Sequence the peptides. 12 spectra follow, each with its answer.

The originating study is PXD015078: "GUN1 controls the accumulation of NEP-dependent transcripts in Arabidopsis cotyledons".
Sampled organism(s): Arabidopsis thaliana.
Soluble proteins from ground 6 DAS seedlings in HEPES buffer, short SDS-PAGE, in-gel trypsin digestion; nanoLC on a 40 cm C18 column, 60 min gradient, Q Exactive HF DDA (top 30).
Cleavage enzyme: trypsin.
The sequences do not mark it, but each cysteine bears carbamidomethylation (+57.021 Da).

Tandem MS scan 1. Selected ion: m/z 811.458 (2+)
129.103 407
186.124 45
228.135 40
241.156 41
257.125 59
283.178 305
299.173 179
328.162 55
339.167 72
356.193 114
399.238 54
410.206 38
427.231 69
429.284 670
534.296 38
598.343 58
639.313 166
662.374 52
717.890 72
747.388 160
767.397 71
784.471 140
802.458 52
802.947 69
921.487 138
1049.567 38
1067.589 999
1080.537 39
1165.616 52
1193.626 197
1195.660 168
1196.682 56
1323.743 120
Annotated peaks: 129.103 (y1-18), 186.124 (GK internal), 257.125 (AQG internal), 283.178 (KPG internal), 299.173 (b3), 328.162 (AQGA internal), 339.167 (b4-17), 356.193 (b4), 399.238 (a5), 410.206 (b5-17), 427.231 (b5), 429.284 (y4), 534.296 (y11(2+)), 598.343 (y12(2+)), 662.374 (y14(2+)), 717.890 (y15-17(2+)), 784.471 (y8), 802.458 (prec-18(2+)), 802.947 (prec-17(2+)), 1049.567 (y11-18), 1067.589 (y11), 1080.537 (b12), 1193.626 (b13), 1323.743 (y14)
Proposed peptide: VAQGAKPGEGGQLPGKK
Reliability: highly likely, 90%
Other possibilities: nothing close
Neutral mass: 1620.901 Da; Order not shown by the fragments: V1-Q3, P7-E9, G10-Q12, P14-K17

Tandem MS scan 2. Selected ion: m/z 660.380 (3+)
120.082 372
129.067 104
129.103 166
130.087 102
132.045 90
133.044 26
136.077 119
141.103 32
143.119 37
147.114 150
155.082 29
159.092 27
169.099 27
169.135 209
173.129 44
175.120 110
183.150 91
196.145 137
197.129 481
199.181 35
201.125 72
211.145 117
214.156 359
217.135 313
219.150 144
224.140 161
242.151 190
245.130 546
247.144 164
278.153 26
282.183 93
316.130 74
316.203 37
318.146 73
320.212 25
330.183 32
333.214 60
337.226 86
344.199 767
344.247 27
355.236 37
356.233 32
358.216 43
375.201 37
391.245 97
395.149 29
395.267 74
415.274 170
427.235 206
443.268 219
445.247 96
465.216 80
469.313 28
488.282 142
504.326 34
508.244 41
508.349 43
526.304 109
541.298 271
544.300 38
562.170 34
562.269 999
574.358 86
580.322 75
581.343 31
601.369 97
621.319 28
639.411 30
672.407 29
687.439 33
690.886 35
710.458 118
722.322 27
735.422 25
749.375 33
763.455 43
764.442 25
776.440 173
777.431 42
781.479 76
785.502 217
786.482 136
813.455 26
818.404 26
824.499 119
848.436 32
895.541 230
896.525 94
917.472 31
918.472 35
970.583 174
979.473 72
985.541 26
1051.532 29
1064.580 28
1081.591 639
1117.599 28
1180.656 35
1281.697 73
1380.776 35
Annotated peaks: 120.082 (imm(F)), 129.103 (y1-18), 130.087 (y1-17), 133.044 (imm(C(cam))), 147.114 (y1), 214.156 (a2), 224.140 (b2-18), 242.151 (b2), 333.214 (y3), 337.226 (b3-18), 344.199 (PFV internal), 355.236 (b3), 358.216 (LPF internal), 395.149 (PCH internal), 443.268 (y4-18), 445.247 (PFVT internal), 541.298 (y9(2+)), 574.358 (y5), 581.343 (b5-18), 621.319 (PCHIL internal), 687.439 (y6), 690.886 (y12(2+)), 749.375 (PCHILQ internal), 824.499 (y7), 1081.591 (y9), 1180.656 (y10), 1281.697 (y11), 1380.776 (y12)
Proposed peptide: QILPFVTVPCHILQSVK
Reliability: almost certain, 99%
Other possibilities: nothing close
Neutral mass: 1978.118 Da; Order not shown by the fragments: Q1-I2, P4-F5, P9-C10, L13-Q14, S15-V16

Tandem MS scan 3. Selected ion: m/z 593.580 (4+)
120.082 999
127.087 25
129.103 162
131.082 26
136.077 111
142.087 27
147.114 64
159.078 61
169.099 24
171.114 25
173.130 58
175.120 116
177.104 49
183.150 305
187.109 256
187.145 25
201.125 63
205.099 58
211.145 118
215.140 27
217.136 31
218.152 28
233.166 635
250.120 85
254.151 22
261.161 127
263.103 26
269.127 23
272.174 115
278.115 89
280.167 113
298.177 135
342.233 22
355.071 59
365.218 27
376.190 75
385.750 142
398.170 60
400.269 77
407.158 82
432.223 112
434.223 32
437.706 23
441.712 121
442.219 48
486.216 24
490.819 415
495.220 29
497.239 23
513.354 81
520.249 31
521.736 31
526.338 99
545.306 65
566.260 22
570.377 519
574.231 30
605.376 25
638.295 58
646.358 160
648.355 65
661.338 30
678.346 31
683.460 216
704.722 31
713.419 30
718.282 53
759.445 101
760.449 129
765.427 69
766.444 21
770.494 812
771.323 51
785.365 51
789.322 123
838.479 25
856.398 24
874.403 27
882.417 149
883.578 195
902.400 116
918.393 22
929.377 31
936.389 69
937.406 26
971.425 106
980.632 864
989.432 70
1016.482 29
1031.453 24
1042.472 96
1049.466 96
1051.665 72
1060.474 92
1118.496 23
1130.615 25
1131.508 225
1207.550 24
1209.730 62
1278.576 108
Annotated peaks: 120.082 (imm(F)), 131.082 (SA-28 internal), 159.078 (SA internal), 169.099 (AP internal), 171.114 (IG internal), 173.130 (IS-28 internal), 175.120 (y1), 183.150 (PI-28 internal), 201.125 (IS internal), 211.145 (PI internal), 233.166 (a2), 261.161 (b2), 263.103 (FD internal), 272.174 (y2), 280.167 (PIS-18 internal), 298.177 (PIS internal), 342.233 (y6(2+)), 376.190 (b3), 385.750 (y7(2+)), 400.269 (y3), 490.819 (y9(2+)), 513.354 (y4), 526.338 (y10(2+)), 570.377 (y5), 605.376 (y12(2+)), 683.460 (y6), 760.449 (y16-18(2+)), 770.494 (y7), 883.578 (y8), 980.632 (y9), 1049.466 (b10), 1051.665 (y10), 1209.730 (y12)
Proposed peptide: LFDSSFHGSAISAAPISIGLKPR
Reliability: almost certain, 99%
Other possibilities: nothing close
Species: Arabidopsis thaliana; Neutral mass: 2370.291 Da; Order not shown by the fragments: L1-F2, S4-A10, S12-A13

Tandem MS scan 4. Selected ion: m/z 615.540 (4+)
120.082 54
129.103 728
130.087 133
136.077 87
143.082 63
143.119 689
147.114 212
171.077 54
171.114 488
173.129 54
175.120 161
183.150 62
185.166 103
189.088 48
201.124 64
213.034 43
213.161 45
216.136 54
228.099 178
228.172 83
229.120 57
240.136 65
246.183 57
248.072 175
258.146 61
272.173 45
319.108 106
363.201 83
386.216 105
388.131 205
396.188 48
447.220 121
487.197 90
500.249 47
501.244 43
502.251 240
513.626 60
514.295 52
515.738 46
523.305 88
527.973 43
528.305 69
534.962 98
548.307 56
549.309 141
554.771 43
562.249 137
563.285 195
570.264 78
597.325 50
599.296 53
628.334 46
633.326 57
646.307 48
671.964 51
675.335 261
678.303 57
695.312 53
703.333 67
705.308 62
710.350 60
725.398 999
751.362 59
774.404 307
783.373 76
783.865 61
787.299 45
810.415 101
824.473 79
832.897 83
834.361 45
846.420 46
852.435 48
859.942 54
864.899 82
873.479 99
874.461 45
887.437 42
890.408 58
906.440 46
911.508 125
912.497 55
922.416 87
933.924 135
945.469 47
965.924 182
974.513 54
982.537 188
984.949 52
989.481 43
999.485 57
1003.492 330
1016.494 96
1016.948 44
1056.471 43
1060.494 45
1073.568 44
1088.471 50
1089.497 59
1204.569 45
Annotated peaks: 129.103 (y1-18), 130.087 (y1-17), 136.077 (imm(Y)), 143.119 (a2), 147.114 (y1), 171.114 (b2), 228.172 (y2-18), 240.136 (LGS-18 internal), 246.183 (y2), 258.146 (LGS internal), 599.296 (y10(2+)), 703.333 (y12(2+)), 751.362 (y13-64(2+)), 783.373 (y13(2+)), 832.897 (y14-64(2+)), 852.435 (y7), 864.899 (y14(2+)), 890.408 (y15-64(2+)), 922.416 (y15(2+)), 933.924 (y16-64(2+)), 965.924 (y16(2+)), 989.481 (y8), 1088.471 (y19(2+))
Proposed peptide: AVLGSTSDYCAHHAHCSVM(ox)IVK
Reliability: almost certain, 99%
Other possibilities: nothing close
Neutral mass: 2458.131 Da; Order not shown by the fragments: A1-V2, G4-T6, A11-H12, H13-A14, C16-I20

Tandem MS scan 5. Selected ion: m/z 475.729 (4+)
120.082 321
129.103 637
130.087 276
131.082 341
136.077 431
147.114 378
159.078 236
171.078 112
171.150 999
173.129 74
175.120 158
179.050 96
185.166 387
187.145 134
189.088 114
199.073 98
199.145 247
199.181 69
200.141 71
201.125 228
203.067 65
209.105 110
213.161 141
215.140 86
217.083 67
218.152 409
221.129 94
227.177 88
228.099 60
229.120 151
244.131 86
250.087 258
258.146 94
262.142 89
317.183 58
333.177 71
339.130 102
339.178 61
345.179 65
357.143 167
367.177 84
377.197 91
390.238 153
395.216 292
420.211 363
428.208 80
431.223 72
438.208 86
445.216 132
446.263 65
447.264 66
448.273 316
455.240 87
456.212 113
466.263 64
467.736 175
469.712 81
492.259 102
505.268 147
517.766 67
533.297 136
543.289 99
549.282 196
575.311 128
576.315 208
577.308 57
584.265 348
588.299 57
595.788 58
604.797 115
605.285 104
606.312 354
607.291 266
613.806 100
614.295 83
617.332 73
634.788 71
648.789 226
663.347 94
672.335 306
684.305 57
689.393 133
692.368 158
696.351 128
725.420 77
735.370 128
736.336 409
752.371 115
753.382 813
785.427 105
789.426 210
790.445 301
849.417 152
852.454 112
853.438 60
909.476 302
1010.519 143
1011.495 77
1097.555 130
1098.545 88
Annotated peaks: 129.103 (y1-18), 130.087 (y1-17), 131.082 (a2), 136.077 (imm(Y)), 147.114 (y1), 159.078 (b2), 200.141 (y2-18), 201.125 (y2-17), 218.152 (y2), 258.146 (y5-18(2+)), 333.177 (y3), 339.178 (a4), 367.177 (b4), 420.211 (y4), 438.208 (b5), 445.216 (b9(2+)), 533.297 (y5), 584.265 (b11(2+)), 648.789 (b12(2+)), 684.305 (b13(2+)), 752.371 (b8)
Proposed peptide: SAAHASLNHYDEALSDAK
Reliability: almost certain, 99%
Other possibilities: nothing close
Neutral mass: 1898.887 Da; Order not shown by the fragments: S1-A2, A3-H4, S6-N8, Y10-D11

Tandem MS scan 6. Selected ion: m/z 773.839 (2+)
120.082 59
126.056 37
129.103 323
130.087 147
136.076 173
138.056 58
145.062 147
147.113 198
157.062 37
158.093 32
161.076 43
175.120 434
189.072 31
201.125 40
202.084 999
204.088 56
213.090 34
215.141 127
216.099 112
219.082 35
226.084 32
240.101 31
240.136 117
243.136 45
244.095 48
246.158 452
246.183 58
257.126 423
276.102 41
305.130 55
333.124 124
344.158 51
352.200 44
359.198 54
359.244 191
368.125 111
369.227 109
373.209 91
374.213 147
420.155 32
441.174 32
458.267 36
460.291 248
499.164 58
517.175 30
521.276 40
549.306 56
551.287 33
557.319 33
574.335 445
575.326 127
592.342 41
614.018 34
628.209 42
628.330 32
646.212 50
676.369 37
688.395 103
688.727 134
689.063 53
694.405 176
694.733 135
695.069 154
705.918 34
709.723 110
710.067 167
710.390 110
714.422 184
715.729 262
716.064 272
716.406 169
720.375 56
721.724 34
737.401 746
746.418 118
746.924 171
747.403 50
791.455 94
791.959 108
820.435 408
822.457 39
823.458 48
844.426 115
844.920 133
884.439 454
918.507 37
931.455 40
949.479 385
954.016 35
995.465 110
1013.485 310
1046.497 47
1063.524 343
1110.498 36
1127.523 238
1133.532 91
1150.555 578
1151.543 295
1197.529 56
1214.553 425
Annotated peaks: 136.076 (imm(Y)), 145.062 (b2), 158.093 (y1-17), 161.076 (GM-28 internal), 175.120 (y1), 189.072 (GM internal), 202.084 (b3), 215.141 (TI internal), 216.099 (NT internal), 219.082 (MS internal), 226.084 (NE-18 internal), 244.095 (NE internal), 246.158 (y2), 276.102 (GMS internal), 305.130 (a4), 333.124 (b4), 359.244 (y3), 420.155 (b5), 460.291 (y4), 517.175 (b6-17), 574.335 (y5), 646.212 (b7-17), 720.375 (y6-17), 737.401 (y6), 820.435 (y7-64), 884.439 (y7), 949.479 (y8-64), 995.465 (y8-18), 1013.485 (y8), 1063.524 (y9-64), 1110.498 (y9-17), 1127.523 (y9), 1150.555 (y10-64), 1197.529 (y10-17), 1214.553 (y10)
Proposed peptide: SGGMSNEM(ox)YNTIAR
Reliability: almost certain, 99%
Other possibilities: nothing close
Neutral mass: 1545.663 Da; Order not shown by the fragments: S1-G2

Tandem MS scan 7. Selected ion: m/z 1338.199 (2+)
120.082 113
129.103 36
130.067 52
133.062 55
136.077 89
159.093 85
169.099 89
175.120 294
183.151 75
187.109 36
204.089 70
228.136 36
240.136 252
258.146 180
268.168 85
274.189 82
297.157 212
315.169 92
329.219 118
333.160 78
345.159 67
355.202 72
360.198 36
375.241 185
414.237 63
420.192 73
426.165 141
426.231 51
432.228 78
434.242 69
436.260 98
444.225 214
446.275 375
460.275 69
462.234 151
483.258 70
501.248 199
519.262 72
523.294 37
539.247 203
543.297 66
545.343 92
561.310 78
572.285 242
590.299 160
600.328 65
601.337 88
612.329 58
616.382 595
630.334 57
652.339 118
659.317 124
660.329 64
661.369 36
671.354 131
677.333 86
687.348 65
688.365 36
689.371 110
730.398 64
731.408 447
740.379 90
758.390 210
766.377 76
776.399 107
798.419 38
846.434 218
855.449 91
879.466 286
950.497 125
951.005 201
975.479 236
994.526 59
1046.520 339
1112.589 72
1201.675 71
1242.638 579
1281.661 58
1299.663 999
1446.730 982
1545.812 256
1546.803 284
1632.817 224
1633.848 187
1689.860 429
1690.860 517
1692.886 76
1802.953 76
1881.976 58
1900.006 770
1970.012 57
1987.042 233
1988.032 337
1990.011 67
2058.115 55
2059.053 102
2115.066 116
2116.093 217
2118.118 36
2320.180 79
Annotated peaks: 120.082 (imm(F)), 169.099 (b2-18), 175.120 (y1), 187.109 (b2), 228.136 (AVG internal), 240.136 (b3-18), 258.146 (b3), 268.168 (PLG internal), 274.189 (y2), 315.169 (SAVG internal), 333.160 (GFGA internal), 355.202 (SPLG internal), 375.241 (y3), 414.237 (b5), 446.275 (y4), 543.297 (b6-18), 545.343 (y5), 561.310 (b6), 601.337 (PLGSVF internal), 616.382 (y6), 661.369 (a8), 671.354 (b8-18), 689.371 (b8), 731.408 (y7), 758.390 (b9-18), 776.399 (b9), 846.434 (y8), 855.449 (b10-18), 950.497 (y19(2+)), 951.005 (y19(2+) 13C), 975.479 (y9), 1046.520 (y10), 1112.589 (b13-18), 1242.638 (y12), 1281.661 (y13-18), 1299.663 (y13), 1446.730 (y14), 1545.812 (y15), 1546.803 (y15 13C), 1632.817 (y16), 1689.860 (y17), 1690.860 (y17 13C), 1802.953 (y18), 1881.976 (y19-18), 1900.006 (y19), 1970.012 (y20-17), 1987.042 (y20), 1988.032 (y20 13C), 2115.066 (y22)
Proposed peptide: VSAVGFGASPLGSVFGPVAEDDAVATVR
Reliability: almost certain, 99%
Other possibilities: nothing close
Neutral mass: 2674.383 Da; Order not shown by the fragments: V1-S2, V4-G5, G7-A8, P17-V18

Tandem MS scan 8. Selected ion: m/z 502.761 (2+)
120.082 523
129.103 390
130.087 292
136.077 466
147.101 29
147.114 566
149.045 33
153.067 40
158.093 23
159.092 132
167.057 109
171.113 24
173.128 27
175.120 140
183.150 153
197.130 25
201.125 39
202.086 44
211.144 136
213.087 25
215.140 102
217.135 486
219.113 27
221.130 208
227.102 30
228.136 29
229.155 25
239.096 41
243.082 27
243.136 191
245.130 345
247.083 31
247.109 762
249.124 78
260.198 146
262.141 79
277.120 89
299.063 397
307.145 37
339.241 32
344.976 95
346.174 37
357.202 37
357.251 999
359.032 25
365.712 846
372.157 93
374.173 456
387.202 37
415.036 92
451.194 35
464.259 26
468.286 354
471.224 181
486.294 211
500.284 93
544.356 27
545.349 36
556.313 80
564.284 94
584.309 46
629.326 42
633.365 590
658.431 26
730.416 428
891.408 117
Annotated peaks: 120.082 (imm(F)), 129.103 (y1-18), 130.087 (y1-17), 136.077 (imm(Y)), 147.114 (y1), 183.150 (PL-28 internal), 211.144 (PL internal), 217.135 (PF-28 internal), 227.102 (EP internal), 245.130 (PF internal), 247.109 (a2), 249.124 (FE-28 internal), 260.198 (y2), 277.120 (FE internal), 339.241 (y3-18), 357.202 (y6-17(2+)), 357.251 (y3), 365.712 (y6(2+)), 372.157 (b3), 374.173 (PFE internal), 468.286 (y4-18), 471.224 (PFEP internal), 486.294 (y4), 584.309 (PFEPL internal), 633.365 (y5), 730.416 (y6)
Proposed peptide: (pyro)-QYPFEPLK
Reliability: almost certain, 99%
Other possibilities: nothing close
Neutral mass: 1003.507 Da; Order not shown by the fragments: Q1-Y2

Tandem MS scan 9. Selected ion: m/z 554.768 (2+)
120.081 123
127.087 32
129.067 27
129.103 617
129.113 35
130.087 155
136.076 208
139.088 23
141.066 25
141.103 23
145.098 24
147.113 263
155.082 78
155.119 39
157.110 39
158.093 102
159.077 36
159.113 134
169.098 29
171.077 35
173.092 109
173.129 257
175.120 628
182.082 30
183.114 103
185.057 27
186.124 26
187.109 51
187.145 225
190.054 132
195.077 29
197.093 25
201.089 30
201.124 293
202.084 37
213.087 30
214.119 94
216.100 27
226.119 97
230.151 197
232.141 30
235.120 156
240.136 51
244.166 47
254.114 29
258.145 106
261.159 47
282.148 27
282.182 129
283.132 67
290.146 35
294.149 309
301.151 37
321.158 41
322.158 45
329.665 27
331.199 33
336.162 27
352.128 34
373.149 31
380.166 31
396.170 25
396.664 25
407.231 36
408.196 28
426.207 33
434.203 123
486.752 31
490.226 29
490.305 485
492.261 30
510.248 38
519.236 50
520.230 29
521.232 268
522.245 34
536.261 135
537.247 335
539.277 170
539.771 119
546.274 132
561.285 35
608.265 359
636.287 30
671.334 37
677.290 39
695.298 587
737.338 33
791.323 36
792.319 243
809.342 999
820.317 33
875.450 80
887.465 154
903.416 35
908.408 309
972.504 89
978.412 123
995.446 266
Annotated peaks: 129.113 (imm(R)), 157.110 (y1-18), 158.093 (y1-17), 159.113 (SV-28 internal), 169.098 (SV-18 internal), 173.129 (a2), 175.120 (y1), 183.114 (b2-18), 186.124 (VN-28 internal), 187.109 (SV internal), 201.124 (b2), 202.084 (NS internal), 214.119 (VN internal), 282.182 (b3-18), 290.146 (y2), 301.151 (SVN internal), 396.170 (y8-18(2+)), 396.664 (y8-17(2+)), 434.203 (y4), 521.232 (y5), 608.265 (y6), 677.290 (y7-18), 695.298 (y7), 791.323 (y8-18), 792.319 (y8-17), 809.342 (y8), 908.408 (y9), 978.412 (y10-17), 995.446 (y10)
Proposed peptide: LSVNSSSGSDR
Reliability: almost certain, 99%
Other possibilities: nothing close
Neutral mass: 1107.521 Da; Order not shown by the fragments: G8-S9

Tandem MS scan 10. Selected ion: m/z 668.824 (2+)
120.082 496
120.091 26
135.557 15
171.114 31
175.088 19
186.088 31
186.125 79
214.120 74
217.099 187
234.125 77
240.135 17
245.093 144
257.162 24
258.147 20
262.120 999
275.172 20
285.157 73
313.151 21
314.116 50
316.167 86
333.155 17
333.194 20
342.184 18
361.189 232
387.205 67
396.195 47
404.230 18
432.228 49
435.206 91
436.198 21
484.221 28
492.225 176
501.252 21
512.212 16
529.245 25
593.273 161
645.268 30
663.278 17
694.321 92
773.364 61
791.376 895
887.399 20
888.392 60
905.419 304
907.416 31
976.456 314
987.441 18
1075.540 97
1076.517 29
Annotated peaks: 120.082 (imm(F)), 171.114 (VA internal), 186.088 (AN internal), 186.125 (NV-28 internal), 214.120 (NV internal), 234.125 (a2), 245.093 (b2-17), 257.162 (y2-18), 258.147 (y2-17), 262.120 (b2), 275.172 (y2), 285.157 (NVA internal), 313.151 (NPT internal), 333.194 (a3), 361.189 (b3), 396.195 (y7(2+)), 404.230 (a4), 432.228 (b4), 435.206 (y3), 492.225 (y4), 529.245 (b5-17), 593.273 (y5), 645.268 (PTTGCQ internal), 694.321 (y6), 773.364 (y7-18), 791.376 (y7), 887.399 (y8-18), 888.392 (y8-17), 905.419 (y8), 976.456 (y9), 1075.540 (y10)
Proposed peptide: FNVANPTTGCQK
Reliability: almost certain, 99%
Other possibilities: nothing close
Neutral mass: 1335.633 Da; Order not shown by the fragments: F1-N2, Q11-K12

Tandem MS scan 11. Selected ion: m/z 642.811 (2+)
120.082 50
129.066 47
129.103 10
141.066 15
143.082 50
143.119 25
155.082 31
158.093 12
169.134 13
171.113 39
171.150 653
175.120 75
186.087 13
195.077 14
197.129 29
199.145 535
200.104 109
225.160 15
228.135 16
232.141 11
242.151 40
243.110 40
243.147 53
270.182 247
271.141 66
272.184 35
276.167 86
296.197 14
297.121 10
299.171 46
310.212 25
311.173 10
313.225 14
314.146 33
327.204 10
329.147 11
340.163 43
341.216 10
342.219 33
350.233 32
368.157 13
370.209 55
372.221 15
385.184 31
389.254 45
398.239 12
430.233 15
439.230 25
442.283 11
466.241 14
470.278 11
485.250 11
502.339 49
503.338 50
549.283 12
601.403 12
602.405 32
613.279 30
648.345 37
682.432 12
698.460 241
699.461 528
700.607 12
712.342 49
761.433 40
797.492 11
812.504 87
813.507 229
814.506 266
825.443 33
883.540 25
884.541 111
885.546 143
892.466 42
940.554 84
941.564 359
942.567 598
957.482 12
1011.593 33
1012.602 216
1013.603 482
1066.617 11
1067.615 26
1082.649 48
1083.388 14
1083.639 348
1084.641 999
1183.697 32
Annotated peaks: 129.066 (b2), 158.093 (y1-17), 175.120 (y1), 200.104 (b3), 232.141 (y2), 329.147 (b4), 466.241 (y4), 549.283 (y5-64), 613.279 (y5), 648.345 (y6-64), 712.342 (y6), 761.433 (y7-64)
Proposed peptide: AGAEMLVM(ox)AYGR
Reliability: highly likely, 90%
Other possibilities: nothing close
Neutral mass: 1283.607 Da; Order not shown by the fragments: A1-G2, M5-L6, A9-Y10

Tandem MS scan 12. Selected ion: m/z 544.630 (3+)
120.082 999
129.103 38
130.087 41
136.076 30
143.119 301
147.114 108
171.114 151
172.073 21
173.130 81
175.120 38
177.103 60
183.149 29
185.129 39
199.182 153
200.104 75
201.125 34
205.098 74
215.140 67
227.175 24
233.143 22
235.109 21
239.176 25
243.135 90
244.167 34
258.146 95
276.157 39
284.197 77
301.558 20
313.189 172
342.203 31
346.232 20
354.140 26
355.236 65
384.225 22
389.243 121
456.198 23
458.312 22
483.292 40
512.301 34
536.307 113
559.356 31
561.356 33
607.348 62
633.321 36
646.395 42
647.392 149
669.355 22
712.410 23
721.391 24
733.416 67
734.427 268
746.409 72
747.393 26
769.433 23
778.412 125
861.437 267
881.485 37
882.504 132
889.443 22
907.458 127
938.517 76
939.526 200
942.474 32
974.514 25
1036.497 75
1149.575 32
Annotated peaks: 120.082 (imm(F)), 129.103 (y1-18), 130.087 (y1-17), 143.119 (a2), 147.114 (y1), 171.114 (b2), 172.073 (GN internal), 185.129 (IA internal), 200.104 (AQ internal), 215.140 (LE-28 internal), 243.135 (LE internal), 258.146 (y2-18), 276.157 (y2), 284.197 (b3), 313.189 (IAQ internal), 355.236 (b4), 389.243 (y3), 483.292 (b5), 536.307 (y4), 607.348 (y5), 721.391 (y6), 778.412 (y7), 889.443 (y8-18), 907.458 (y8), 1036.497 (y9), 1149.575 (y10)
Proposed peptide: AVIAQLEEGNAFLEK
Reliability: almost certain, 99%
Other possibilities: nothing close
Neutral mass: 1630.868 Da; Order not shown by the fragments: A1-V2